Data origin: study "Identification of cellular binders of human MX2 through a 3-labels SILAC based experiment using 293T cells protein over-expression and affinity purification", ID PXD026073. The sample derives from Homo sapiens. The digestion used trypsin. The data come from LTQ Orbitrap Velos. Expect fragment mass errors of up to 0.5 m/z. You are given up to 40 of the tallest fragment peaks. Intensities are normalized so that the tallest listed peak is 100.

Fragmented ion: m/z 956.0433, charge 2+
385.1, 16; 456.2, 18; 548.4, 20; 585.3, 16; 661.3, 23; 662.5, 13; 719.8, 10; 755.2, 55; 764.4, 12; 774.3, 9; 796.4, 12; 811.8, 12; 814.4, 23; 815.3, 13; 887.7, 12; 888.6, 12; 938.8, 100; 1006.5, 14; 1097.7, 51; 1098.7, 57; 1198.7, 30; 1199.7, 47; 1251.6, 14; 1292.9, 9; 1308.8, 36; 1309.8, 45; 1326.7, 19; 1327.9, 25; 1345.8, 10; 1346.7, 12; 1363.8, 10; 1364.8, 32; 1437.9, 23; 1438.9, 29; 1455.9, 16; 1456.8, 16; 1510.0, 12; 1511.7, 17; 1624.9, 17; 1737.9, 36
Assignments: none
Best candidate: not identified